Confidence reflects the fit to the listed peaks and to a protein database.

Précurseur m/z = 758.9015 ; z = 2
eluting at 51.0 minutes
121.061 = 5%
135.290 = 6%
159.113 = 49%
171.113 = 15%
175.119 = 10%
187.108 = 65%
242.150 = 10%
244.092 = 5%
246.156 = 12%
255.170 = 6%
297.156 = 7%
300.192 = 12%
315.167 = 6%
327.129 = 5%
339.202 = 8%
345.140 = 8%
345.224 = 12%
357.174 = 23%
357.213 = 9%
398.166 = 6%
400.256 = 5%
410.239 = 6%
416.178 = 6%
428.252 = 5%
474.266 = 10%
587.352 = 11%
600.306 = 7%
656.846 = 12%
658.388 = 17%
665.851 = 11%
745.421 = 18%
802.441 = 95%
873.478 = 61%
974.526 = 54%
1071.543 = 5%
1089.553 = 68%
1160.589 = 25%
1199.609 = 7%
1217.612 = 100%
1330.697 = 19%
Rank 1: SVIGADTAGSALEVAR [secure]
Molecular formula: C63H109N19O24
Monoisotopic mass: 1515.7893 Da
Precursor mass error: -0.6 ppm
Share of listed intensity explained: 94%
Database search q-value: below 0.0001
Protein: prephenate dehydratase (Pden_1809, A1B312)
Order taken from the database: S1-V2
Assigned peaks:
- 159.11: a2
- 171.11: int IG
- 175.12: y1
- 187.11: b2
- 242.15: int IGA
- 244.09: int GAD
- 246.16: y2
- 300.19: b3
- 339.20: b4-H2O
- 345.14: int GADT
- 345.22: y3
- 357.17: int IGAD
- 357.21: b4
- 400.26: a5
- 410.24: b5-H2O
- 428.25: b5
- 474.27: y4
- 587.35: y5
- 600.31: y13-H2O++
- 656.85: y14-H2O++
- 658.39: y6
- 665.85: y14++
- 745.42: y7
- 802.44: y8
- 873.48: y9
- 974.53: y10
- 1071.54: y11-H2O
- 1089.55: y11
- 1160.59: y12
- 1199.61: y13-H2O
- 1217.61: y13
- 1330.70: y14

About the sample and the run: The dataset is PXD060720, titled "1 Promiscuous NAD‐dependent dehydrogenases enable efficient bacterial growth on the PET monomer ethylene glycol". The sample is from Paracoccus denitrificans SD1. The sample: material: cells. Enzymatic digestion was performed using trypsin. MS/MS on Orbitrap Exploris 480, fragmentation by HCD.